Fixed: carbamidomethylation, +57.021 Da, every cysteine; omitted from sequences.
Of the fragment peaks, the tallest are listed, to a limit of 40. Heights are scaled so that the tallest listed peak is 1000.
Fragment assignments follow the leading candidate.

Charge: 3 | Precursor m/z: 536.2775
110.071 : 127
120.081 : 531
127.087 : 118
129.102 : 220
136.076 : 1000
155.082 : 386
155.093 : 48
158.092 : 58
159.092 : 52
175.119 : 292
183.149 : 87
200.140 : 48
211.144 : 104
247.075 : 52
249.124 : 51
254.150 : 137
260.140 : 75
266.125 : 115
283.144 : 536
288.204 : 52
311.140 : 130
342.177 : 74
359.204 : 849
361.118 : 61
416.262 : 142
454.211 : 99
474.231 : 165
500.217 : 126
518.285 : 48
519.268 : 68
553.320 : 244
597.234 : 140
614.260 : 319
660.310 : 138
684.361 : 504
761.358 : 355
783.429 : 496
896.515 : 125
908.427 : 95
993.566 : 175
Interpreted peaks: 175.119 [y1], 288.204 [y2], 416.262 [y3], 553.320 [y4], 684.361 [y5], 783.429 [y6], 896.515 [y7], 993.566 [y8], 155.082 [b2], 254.150 [b3], 500.217 [b5], 614.260 [b6], 660.310 [b12 2+], 158.092 [y1-NH3], 597.234 [b6-NH3], 127.087 [a2], 183.149 [int PL-CO], 211.144 [int PL], 247.075 [int MD], 266.125 [int HQ], 361.118 [int MDN], 110.071 [immonium H]
Best candidate: PGVMDNPLVMHQLR [confident]
Formula: C69H115N21O19S2
Calculated monoisotopic mass: 1605.8120 Da
Cleavages seen: 11 of 13
Measured neutral mass: 1605.811 Da
Residues the ladder does not order: P1-G2, M4-D5

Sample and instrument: The origin of the sample is Homo sapiens. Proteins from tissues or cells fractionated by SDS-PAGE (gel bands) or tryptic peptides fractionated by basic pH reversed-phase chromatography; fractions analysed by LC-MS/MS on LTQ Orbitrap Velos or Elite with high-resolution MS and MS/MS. Sample details: clinical group: histologically normal; time: adult; material: heart; extract: basic reversed-phase peptide fractionation; method: basic reversed-phase fractionation, LTQ Orbitrap Elite; fraction: 19. Fragmentation by HCD.